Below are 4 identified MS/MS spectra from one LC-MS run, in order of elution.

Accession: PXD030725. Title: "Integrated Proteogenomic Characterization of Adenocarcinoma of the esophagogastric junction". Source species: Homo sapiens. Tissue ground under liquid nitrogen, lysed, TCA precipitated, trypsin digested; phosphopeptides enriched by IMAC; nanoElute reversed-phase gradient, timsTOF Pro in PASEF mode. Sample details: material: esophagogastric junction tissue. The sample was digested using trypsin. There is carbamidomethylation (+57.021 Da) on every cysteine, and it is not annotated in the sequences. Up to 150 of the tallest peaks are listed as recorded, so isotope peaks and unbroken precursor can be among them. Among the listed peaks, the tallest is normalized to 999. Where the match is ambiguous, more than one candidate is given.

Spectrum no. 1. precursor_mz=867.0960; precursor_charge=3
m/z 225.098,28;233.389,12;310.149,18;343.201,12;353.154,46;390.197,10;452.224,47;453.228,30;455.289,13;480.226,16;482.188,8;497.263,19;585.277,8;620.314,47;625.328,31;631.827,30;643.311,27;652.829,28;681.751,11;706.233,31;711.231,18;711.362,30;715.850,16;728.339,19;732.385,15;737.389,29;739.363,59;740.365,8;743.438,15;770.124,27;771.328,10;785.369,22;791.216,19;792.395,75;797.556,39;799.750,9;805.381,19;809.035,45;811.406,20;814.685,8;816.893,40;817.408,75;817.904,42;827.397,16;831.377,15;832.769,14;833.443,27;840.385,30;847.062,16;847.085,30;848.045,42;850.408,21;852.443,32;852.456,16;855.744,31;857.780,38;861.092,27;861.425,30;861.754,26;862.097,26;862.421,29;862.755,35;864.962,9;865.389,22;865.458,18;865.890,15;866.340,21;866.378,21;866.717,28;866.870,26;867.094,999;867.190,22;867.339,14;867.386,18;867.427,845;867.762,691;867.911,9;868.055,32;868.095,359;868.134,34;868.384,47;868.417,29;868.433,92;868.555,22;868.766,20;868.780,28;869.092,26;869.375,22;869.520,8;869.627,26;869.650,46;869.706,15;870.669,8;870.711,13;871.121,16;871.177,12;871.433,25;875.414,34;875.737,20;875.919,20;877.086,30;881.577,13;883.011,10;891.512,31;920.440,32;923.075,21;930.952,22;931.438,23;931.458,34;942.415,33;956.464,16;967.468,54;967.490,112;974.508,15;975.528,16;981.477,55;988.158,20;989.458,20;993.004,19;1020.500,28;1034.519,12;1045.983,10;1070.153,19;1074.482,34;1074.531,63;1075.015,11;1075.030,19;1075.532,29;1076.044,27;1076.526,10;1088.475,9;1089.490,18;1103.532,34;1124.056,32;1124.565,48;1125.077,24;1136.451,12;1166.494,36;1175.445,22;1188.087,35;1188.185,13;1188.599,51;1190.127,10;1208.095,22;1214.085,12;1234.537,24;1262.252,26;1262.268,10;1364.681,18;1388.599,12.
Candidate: SHQVSVTLDPDTAHHELILSEDR - high
Modifications: none
Molecular formula: C110H175N33O40
Calculated mass: 2598.2674 Da
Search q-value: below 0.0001
Protein's organism: Homo sapiens
Explained peaks:
m/z 225.098: b2
m/z 310.149: y5++
m/z 353.154: b3
m/z 452.224: b4
m/z 453.228: b4 M+1
m/z 620.314: b6-H2O
m/z 732.385: y6
m/z 739.363: b7
m/z 740.365: b7 M+1
m/z 792.395: y21+++
m/z 816.893: y14++
m/z 852.456: b8
m/z 861.092: prec-H2O+++
m/z 861.425: prec-H2O+++ M+1
m/z 861.754: prec-H2O+++ M+2
m/z 865.389: y15-H2O++
m/z 865.890: y15-H2O++ M+1
m/z 867.094: prec+++
m/z 869.375: b16-NH3++
m/z 930.952: y16++
m/z 931.458: y16++ M+1
m/z 967.490: b9
m/z 974.508: y8
m/z 981.477: y17++
m/z 1074.531: y19++
m/z 1075.030: y19++ M+1
m/z 1075.532: y19++ M+2
m/z 1124.056: y20++
m/z 1124.565: y20++ M+1
m/z 1125.077: y20++ M+2
m/z 1188.087: y21++

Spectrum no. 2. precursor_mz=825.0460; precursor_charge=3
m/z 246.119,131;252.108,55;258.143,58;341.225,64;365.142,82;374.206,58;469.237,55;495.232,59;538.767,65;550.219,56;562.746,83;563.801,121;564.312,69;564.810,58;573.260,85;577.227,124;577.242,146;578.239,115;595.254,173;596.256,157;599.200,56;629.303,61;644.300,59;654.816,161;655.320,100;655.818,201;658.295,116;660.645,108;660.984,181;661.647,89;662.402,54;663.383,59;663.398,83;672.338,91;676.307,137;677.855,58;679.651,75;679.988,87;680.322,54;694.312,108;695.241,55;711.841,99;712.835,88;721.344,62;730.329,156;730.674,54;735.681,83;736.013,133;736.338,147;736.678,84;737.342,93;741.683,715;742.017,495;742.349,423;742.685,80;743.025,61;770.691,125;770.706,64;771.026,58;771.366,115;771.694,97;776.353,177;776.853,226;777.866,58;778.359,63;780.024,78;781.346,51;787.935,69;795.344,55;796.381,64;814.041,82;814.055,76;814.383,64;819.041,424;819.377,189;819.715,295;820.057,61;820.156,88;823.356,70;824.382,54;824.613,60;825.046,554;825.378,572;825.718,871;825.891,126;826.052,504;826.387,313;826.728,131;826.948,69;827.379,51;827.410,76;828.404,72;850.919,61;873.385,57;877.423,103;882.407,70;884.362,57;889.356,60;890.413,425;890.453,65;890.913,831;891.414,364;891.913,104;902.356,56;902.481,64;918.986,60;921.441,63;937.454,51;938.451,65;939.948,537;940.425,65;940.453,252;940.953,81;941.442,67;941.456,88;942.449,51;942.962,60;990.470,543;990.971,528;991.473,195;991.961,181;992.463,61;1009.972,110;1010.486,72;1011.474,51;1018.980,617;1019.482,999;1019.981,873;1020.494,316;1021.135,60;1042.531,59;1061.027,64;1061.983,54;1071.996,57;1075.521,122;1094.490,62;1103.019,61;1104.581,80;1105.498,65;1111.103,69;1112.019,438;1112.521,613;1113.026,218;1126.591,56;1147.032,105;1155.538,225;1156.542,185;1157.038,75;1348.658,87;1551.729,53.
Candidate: YSWGTVEVENPHHCDFLNLR - very high
Modifications: only the fixed ones
Molecular formula: C110H157N31O33S
Calculated mass: 2472.1281 Da
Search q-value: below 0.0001
Protein's organism: Homo sapiens
Explained peaks:
m/z 258.143: internal GTV
m/z 469.237: y7++
m/z 577.242: b5-H2O
m/z 595.254: b5
m/z 654.816: y10++
m/z 655.320: y10++ M+1
m/z 662.402: y5
m/z 676.307: b6-H2O
m/z 679.651: y17+++
m/z 679.988: y17+++ M+1
m/z 680.322: y17+++ M+2
m/z 694.312: b6
m/z 711.841: y11++
m/z 741.683: y18+++
m/z 742.017: y18+++ M+1
m/z 742.349: y18+++ M+2
m/z 742.685: y18+++ M+3
m/z 770.691: y19+++
m/z 771.026: y19+++ M+1
m/z 771.366: y19+++ M+2
m/z 771.694: y19+++ M+3
m/z 776.353: y12++
m/z 776.853: y12++ M+1
m/z 819.041: prec-H2O+++
m/z 819.377: prec-H2O+++ M+1
m/z 819.715: prec-H2O+++ M+2
m/z 820.057: prec-H2O+++ M+3
m/z 823.356: b7
m/z 825.046: prec+++
m/z 825.378: prec+++ M+1
m/z 825.718: prec+++ M+2
m/z 826.052: prec+++ M+3
m/z 890.413: y14++
m/z 890.913: y14++ M+1
m/z 891.414: y14++ M+2
m/z 891.913: y14++ M+3
m/z 937.454: y7
m/z 939.948: y15++
m/z 940.453: y15++ M+1
m/z 940.953: y15++ M+2
m/z 941.456: y15++ M+3
m/z 990.470: y16++
m/z 990.971: y16++ M+1
m/z 991.473: y16++ M+2
m/z 1009.972: y17-H2O++
m/z 1018.980: y17++
m/z 1019.482: y17++ M+1
m/z 1019.981: y17++ M+2
m/z 1103.019: y18-H2O++
m/z 1112.019: y18++
m/z 1112.521: y18++ M+1
m/z 1113.026: y18++ M+2
m/z 1147.032: y19-NH3++
m/z 1155.538: y19++

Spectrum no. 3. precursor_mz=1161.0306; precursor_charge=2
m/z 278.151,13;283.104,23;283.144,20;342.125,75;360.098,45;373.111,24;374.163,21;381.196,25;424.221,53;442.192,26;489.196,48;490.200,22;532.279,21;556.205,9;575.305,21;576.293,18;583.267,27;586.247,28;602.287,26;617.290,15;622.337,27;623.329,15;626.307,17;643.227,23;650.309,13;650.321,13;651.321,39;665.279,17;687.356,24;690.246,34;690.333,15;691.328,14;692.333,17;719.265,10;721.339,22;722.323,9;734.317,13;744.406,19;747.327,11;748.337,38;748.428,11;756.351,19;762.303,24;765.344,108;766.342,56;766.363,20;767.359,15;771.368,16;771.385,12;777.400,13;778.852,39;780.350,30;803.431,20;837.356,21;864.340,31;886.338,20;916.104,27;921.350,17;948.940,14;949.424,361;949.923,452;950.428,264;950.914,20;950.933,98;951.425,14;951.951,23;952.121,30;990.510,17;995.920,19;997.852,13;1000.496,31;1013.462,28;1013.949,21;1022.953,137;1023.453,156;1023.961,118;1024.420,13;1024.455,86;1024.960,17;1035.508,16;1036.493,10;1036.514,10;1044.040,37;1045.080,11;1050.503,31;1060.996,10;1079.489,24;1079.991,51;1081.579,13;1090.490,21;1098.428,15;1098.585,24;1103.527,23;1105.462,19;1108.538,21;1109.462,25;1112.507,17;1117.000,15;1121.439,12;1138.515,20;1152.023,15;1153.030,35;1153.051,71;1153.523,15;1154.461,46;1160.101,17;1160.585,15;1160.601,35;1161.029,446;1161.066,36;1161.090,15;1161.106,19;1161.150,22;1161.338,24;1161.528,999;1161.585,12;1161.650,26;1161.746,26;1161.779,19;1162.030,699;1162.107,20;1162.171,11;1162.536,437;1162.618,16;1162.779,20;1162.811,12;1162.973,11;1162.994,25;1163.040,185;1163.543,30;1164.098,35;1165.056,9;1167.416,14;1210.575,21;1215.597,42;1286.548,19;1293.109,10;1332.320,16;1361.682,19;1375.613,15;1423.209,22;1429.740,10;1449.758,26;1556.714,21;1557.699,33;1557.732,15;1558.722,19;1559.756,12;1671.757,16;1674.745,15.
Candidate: YLFPEDPSYSSTMIDDEALK - very high
Modifications: none
Molecular formula: C104H153N21O37S
Calculated mass: 2320.0457 Da
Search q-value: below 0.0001
Protein's organism: Homo sapiens
Explained peaks:
m/z 424.221: b3
m/z 489.196: internal FPED
m/z 490.200: internal FPED M+1
m/z 575.305: y5
m/z 650.321: b5
m/z 690.333: y6
m/z 721.339: y13-H2O++
m/z 747.327: b6-H2O
m/z 765.344: b6
m/z 766.342: b6 M+1
m/z 778.852: y14++
m/z 949.424: b8
m/z 950.428: b8 M+1
m/z 951.425: b8 M+2
m/z 1013.949: y18-H2O++
m/z 1022.953: y18++
m/z 1023.453: y18++ M+1
m/z 1023.961: y18++ M+2
m/z 1024.455: y18++ M+3
m/z 1035.508: y9
m/z 1036.514: y9 M+1
m/z 1079.489: y19++
m/z 1079.991: y19++ M+1
m/z 1112.507: b9
m/z 1152.023: prec-H2O++
m/z 1161.029: prec++
m/z 1286.548: b11
m/z 1556.714: y14
m/z 1671.757: y15

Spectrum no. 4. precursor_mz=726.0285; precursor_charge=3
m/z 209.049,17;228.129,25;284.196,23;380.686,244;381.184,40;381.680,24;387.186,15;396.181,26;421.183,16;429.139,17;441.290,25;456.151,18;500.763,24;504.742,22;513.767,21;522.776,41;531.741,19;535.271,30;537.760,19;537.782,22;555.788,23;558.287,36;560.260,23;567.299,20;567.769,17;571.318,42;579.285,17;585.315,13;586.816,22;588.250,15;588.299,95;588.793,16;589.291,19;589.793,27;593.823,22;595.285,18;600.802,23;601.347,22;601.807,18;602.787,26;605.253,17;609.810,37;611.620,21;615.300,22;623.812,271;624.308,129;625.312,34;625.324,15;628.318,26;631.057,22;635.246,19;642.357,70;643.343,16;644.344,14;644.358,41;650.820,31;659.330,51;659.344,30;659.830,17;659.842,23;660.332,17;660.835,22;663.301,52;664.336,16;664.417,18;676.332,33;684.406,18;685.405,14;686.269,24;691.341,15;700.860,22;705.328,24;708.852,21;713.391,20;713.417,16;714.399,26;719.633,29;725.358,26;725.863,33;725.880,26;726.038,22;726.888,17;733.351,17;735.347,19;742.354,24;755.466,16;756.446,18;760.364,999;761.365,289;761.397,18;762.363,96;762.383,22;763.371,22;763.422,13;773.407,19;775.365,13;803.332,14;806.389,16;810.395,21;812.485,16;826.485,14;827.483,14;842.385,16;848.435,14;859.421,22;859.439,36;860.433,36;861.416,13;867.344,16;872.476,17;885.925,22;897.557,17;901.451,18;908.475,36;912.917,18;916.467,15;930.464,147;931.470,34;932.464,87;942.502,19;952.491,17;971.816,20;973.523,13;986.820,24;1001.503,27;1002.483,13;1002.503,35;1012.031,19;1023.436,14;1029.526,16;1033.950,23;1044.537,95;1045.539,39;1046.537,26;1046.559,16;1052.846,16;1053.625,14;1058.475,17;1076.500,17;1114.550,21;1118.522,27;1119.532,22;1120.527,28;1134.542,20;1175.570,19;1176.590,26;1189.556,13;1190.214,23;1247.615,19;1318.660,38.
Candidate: GDTSMLKPTLMAAVPEIMDR - very high
Modifications: none
Molecular formula: C92H158N24O30S3
Calculated mass: 2175.0738 Da
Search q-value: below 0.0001
Protein's organism: Homo sapiens
Explained peaks:
m/z 380.686: y6++
m/z 421.183: y3
m/z 513.767: b10-H2O++
m/z 522.776: b10++
m/z 579.285: b11-H2O++
m/z 588.299: b11++
m/z 605.253: b6
m/z 615.300: b12-NH3++
m/z 623.812: b12++
m/z 624.308: b12++ M+1
m/z 650.820: b13-NH3++
m/z 659.330: b13++
m/z 659.830: b13++ M+1
m/z 660.332: b13++ M+2
m/z 660.835: b13++ M+3
m/z 663.301: y5
m/z 708.852: b14++
m/z 733.351: b7
m/z 742.354: y6-H2O
m/z 760.364: y6
m/z 761.365: y6 M+1
m/z 762.363: y6 M+2
m/z 763.371: y6 M+3
m/z 859.439: y7
m/z 908.475: y16++
m/z 930.464: y8
m/z 931.470: y8 M+1
m/z 1001.503: y9
m/z 1002.503: y18++
m/z 1044.537: b10
m/z 1045.539: b10 M+1
m/z 1046.537: b10 M+2
m/z 1114.550: y10-H2O
m/z 1175.570: b11